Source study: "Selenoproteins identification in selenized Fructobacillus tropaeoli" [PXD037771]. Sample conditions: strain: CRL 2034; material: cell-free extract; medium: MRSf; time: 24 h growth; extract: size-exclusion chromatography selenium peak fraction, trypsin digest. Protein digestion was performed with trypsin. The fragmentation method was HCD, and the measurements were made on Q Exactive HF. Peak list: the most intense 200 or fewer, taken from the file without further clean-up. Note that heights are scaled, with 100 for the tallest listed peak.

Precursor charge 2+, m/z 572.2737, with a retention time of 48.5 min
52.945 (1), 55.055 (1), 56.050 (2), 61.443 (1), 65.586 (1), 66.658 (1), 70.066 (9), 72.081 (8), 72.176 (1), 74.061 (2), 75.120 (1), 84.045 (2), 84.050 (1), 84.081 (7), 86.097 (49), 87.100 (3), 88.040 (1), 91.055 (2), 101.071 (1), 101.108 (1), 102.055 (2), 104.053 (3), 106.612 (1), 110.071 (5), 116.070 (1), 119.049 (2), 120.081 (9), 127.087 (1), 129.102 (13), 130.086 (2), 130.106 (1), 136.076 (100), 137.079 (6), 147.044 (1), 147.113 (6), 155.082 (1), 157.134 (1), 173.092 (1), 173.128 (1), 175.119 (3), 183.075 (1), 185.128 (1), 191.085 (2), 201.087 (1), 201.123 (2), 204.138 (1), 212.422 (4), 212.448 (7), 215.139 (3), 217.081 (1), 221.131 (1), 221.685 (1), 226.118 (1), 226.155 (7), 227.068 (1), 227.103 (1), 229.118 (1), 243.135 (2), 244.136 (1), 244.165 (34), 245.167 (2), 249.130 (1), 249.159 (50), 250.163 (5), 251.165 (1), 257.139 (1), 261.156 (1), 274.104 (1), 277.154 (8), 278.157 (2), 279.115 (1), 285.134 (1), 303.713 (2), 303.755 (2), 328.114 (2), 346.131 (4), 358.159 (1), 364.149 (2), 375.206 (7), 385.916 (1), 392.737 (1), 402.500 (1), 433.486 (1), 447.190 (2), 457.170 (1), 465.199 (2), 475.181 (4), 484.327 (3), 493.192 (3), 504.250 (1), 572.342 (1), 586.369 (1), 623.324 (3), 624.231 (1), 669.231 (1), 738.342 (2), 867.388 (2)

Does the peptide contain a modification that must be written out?
None.

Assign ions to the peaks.
147.113	y1
244.165	y2
375.206	y3
623.324	y5
738.342	y6
867.388	y7
277.154	b2
129.102	y1-H2O
130.086	y1-NH3
226.155	y2-H2O
249.159	a2
215.139	int. LE-CO
217.081	int. DT
243.135	int. LE
279.115	int. FM
358.159	int. LED
364.149	int. DTF
493.192	int. EDTF
70.066	P immonium
74.061	T immonium
84.045	E-H2O immonium
84.081	K-NH3 immonium
86.097	L/I immonium
88.040	D immonium
101.108	K immonium
102.055	E immonium
104.053	M immonium
120.081	F immonium
136.076	Y immonium
87.100	L/I immonium M+1
130.106	y1-H2O M+1
137.079	Y immonium M+1
245.167	y2 M+1
250.163	a2 M+1
251.165	a2 M+2
278.157	b2 M+1

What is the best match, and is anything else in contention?
1) YLEDTFMPK	confident

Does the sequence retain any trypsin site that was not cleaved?
Missed sites: 0.

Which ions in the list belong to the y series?
y1, y2, y3, y5, y6 and y7.

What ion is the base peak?
Ion Y immonium is the peak at m/z 136.076: the immonium ion of tyrosine.

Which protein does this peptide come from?
biotin carboxylase (FTRO_0041150, A0A3F3H192), residues 441 to 449 (other genes whose proteins hold it: 1).